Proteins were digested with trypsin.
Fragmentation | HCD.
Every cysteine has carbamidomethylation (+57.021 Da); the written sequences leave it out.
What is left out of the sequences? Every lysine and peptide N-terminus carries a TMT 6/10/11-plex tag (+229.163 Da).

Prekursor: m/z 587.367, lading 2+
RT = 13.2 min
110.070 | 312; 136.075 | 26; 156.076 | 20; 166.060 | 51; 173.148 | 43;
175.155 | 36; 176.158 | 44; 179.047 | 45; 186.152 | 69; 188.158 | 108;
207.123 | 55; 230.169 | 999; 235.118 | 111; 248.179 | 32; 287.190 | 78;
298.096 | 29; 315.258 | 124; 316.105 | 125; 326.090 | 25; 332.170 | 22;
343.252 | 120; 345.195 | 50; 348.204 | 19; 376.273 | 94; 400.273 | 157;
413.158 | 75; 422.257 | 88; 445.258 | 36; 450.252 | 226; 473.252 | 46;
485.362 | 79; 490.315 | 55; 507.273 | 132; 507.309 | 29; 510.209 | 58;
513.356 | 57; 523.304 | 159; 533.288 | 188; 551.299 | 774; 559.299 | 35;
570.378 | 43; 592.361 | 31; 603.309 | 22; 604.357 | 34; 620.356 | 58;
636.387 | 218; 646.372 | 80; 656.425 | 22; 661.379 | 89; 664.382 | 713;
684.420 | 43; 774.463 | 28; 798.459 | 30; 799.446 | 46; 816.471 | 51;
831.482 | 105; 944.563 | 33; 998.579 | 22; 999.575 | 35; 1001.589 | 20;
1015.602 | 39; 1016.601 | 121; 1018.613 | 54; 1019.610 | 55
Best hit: LGLGNNK 99%
Mods: only the fixed ones
Intensity explained: 30%
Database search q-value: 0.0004
Interpreted peaks:
110.070 | 312 n/a; 136.075 | 26 n/a; 156.076 | 20 n/a; 166.060 | 51 n/a; 173.148 | 43 n/a;
175.155 | 36 n/a; 176.158 | 44 n/a; 179.047 | 45 n/a; 186.152 | 69 n/a; 188.158 | 108 n/a;
207.123 | 55 n/a; 230.169 | 999 cleaved tag; 235.118 | 111 n/a; 248.179 | 32 n/a; 287.190 | 78 n/a;
298.096 | 29 n/a; 315.258 | 124 a1; 316.105 | 125 n/a; 326.090 | 25 n/a; 332.170 | 22 n/a;
343.252 | 120 b1; 345.195 | 50 n/a; 348.204 | 19 n/a; 376.273 | 94 y1; 400.273 | 157 b2;
413.158 | 75 n/a; 422.257 | 88 n/a; 445.258 | 36 n/a; 450.252 | 226 n/a; 473.252 | 46 n/a;
485.362 | 79 a3; 490.315 | 55 y2; 507.273 | 132 n/a; 507.309 | 29 n/a; 510.209 | 58 n/a;
513.356 | 57 b3; 523.304 | 159 n/a; 533.288 | 188 n/a; 551.299 | 774 n/a; 559.299 | 35 n/a;
570.378 | 43 b4; 592.361 | 31 n/a; 603.309 | 22 n/a; 604.357 | 34 y3; 620.356 | 58 n/a;
636.387 | 218 n/a; 646.372 | 80 n/a; 656.425 | 22 a5; 661.379 | 89 y4; 664.382 | 713 n/a;
684.420 | 43 b5; 774.463 | 28 y5; 798.459 | 30 b6; 799.446 | 46 n/a; 816.471 | 51 n/a;
831.482 | 105 y6; 944.563 | 33 n/a; 998.579 | 22 n/a; 999.575 | 35 n/a; 1001.589 | 20 n/a;
1015.602 | 39 n/a; 1016.601 | 121 n/a; 1018.613 | 54 n/a; 1019.610 | 55 n/a